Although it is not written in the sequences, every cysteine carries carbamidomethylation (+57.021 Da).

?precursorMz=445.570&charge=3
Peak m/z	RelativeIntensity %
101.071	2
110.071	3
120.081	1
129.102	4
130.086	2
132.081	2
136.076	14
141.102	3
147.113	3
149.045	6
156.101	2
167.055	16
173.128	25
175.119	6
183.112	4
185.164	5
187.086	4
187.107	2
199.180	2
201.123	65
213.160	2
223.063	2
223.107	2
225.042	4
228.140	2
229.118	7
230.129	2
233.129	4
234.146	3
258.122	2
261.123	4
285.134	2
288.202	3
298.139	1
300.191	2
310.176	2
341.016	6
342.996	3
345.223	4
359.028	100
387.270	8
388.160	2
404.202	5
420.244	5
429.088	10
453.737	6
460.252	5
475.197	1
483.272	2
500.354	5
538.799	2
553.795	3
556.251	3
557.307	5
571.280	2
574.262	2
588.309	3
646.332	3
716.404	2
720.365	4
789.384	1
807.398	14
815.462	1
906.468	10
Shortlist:
* DLSLVSYHSVSK | near certain, 99%
Formula: C59H95N15O20; Share of listed intensity explained: 37%; Bond coverage: 8 of 11; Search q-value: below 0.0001; Protein match: alanine transaminase (AXG93_4620s2190, A0A176VX62)
Fragment annotation: immonium H at 110.071, y1-H2O at 129.102, y1-NH3 at 130.086, immonium Y at 136.076, y1 at 147.113, a2 at 201.123, b2 at 229.118, y2 at 234.146, b3-H2O at 298.139, int SLV at 300.191, int SYH at 388.160, y7^2+ at 404.202, y4 at 420.244, y8^2+ at 453.737, y10^2+ at 553.795, y5 at 557.307, y6 at 720.365, y7-H2O at 789.384, y7 at 807.398, y8 at 906.468

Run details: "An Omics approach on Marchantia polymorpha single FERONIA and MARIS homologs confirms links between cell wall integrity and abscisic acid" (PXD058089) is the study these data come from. Sample organism: Marchantia polymorpha. The proteins underwent trypsin digestion. Acquisition: HCD on Q Exactive Plus.